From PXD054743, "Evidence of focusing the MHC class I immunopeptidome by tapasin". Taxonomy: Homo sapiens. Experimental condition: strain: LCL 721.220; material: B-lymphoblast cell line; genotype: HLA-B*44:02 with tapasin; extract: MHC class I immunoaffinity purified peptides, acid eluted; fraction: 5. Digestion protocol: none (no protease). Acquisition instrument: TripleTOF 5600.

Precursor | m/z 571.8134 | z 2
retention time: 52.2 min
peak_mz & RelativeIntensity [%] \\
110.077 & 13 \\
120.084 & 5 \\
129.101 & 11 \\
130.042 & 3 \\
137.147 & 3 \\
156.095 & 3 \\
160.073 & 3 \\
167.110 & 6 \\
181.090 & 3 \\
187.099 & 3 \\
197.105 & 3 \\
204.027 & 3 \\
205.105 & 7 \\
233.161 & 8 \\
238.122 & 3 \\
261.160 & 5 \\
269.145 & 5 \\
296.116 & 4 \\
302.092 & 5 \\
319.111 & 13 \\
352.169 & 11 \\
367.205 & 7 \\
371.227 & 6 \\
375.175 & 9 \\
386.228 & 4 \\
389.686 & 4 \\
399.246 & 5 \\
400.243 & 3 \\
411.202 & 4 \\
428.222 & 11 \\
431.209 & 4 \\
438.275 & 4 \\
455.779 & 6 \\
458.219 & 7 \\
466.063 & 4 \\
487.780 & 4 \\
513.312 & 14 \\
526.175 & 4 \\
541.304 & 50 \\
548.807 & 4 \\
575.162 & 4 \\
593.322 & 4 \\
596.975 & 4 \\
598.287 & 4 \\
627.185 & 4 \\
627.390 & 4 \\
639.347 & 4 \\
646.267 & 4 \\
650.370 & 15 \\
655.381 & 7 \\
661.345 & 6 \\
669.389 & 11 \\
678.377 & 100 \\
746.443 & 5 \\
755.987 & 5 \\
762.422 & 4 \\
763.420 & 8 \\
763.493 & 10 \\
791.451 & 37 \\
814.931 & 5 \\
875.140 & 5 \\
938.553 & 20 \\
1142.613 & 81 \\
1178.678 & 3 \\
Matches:
1) REAALHIFW (confidence 80%)
Measured neutral mass: 1141.612 Da
Fragment annotation: 352.169 -> y2+; 411.202 -> b4-NH3+; 428.222 -> b4+; 513.312 -> a5+; 541.304 -> b5+; 650.370 -> a6+; 661.345 -> b6-NH3+; 678.377 -> b6+; 791.451 -> b7+; 1142.613 -> precursor+